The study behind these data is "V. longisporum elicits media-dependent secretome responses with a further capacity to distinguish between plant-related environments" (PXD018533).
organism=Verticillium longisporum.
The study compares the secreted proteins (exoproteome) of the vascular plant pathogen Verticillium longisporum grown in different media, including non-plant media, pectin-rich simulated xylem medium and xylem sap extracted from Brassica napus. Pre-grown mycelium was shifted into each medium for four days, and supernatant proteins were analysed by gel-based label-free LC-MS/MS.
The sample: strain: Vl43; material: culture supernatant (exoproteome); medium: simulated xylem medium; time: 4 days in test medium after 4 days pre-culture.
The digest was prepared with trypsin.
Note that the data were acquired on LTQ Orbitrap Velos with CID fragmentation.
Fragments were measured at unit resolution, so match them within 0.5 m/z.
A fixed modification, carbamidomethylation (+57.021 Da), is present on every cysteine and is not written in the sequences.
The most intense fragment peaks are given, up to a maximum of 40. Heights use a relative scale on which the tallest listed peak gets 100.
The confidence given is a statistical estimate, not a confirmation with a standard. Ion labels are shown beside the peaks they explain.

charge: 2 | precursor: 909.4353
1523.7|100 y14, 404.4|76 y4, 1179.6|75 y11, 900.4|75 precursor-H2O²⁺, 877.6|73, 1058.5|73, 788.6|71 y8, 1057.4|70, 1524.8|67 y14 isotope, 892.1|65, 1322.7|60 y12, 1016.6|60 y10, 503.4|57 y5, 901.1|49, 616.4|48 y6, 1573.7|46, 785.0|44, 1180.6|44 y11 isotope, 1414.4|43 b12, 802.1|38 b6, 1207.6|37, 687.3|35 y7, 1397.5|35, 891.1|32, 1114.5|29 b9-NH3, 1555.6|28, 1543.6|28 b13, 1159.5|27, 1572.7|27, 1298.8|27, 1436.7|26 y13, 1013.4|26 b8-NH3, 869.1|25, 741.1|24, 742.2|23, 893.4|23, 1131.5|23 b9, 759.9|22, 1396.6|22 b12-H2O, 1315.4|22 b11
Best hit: FM(ox)SNE(me)YDLTALVEAGK, probability 0.90
Chemical formula: C80H124N18O28S
Calculated monoisotopic mass: 1816.8553 Da
Cleavages seen: 11 of 15